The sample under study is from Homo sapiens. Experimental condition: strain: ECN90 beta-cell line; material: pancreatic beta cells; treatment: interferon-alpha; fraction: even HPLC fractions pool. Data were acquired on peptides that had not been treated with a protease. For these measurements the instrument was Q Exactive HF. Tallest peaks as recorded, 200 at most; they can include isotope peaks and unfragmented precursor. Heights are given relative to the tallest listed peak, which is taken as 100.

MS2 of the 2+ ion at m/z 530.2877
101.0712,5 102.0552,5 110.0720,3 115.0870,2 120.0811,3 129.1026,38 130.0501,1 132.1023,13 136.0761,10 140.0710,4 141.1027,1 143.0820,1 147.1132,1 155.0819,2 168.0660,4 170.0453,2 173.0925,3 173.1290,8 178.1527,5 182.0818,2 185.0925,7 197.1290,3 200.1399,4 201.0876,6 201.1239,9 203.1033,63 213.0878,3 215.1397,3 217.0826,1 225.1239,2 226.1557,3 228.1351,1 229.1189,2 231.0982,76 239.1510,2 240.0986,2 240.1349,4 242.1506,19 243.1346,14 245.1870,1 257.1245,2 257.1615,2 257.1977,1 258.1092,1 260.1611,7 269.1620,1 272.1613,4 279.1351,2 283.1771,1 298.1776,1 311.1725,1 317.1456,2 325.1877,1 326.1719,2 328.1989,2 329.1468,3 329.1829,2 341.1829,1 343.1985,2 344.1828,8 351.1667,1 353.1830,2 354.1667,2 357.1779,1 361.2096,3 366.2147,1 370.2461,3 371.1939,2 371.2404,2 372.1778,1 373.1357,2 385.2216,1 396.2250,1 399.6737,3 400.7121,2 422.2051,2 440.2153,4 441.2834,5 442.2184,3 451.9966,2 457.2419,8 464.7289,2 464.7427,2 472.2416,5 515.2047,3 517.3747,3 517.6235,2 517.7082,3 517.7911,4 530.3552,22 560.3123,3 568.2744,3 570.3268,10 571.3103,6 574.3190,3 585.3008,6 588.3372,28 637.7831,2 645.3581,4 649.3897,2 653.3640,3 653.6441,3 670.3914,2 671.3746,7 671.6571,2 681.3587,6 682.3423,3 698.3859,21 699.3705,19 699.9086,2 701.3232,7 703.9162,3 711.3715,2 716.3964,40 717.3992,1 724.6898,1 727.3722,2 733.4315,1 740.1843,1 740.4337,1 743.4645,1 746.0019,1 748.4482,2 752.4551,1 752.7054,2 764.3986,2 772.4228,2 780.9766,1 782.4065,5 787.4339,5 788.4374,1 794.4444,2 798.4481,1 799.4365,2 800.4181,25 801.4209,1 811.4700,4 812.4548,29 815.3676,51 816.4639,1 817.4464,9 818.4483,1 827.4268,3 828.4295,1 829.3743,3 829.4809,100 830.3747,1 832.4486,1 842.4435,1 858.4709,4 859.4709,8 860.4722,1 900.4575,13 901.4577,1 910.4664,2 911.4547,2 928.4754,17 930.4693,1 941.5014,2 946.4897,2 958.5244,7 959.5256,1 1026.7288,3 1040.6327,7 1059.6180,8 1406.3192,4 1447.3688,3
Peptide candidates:
1. TLQEQVTQL (0.95)
PTMs: none | Intensity explained: 25% | Cleavages seen: 7 of 8 | Protein's organism: Homo sapiens | Measured neutral mass: 1058.561 Da | Residues the ladder does not order: Q5-V6
Peak labels: 101.07 -> immonium Q; 102.06 -> immonium E; 132.10 -> y1; 197.13 -> b2-H2O; 215.14 -> b2; 242.15 -> y2-H2O; 243.13 -> y2-NH3; 260.16 -> y2; 311.17 -> int(QVT-H2O); 325.19 -> b3-H2O; 326.17 -> b3-NH3; 329.18 -> int(QVT); 343.20 -> b3; 344.18 -> y3-NH3; 353.18 -> int(LQE-H2O); 357.18 -> int(EQV); 361.21 -> y3; 371.19 -> int(LQE); 457.24 -> int(QVTQ); 472.24 -> b4; 570.33 -> y5-H2O; 571.31 -> y5-NH3; 588.34 -> y5; 671.37 -> a6; 681.36 -> b6-H2O; 682.34 -> b6-NH3; 699.37 -> b6; 772.42 -> a7; 782.41 -> b7-H2O; 800.42 -> b7; 801.42 -> b7 isotope; 827.43 -> y7-H2O; 828.43 -> y7-H2O isotope; 910.47 -> b8-H2O; 911.45 -> b8-NH3; 928.48 -> b8; 941.50 -> y8-NH3; 958.52 -> y8; 959.53 -> y8 isotope
Likely interfering peptide: SLAAAAGKQEL (2+), giving 201.12 -> b2; 272.16 -> b3; 574.32 -> y5; 645.36 -> y6; 670.39 -> b8; 716.40 -> y7; 787.43 -> y8; 798.45 -> b9; 858.47 -> y9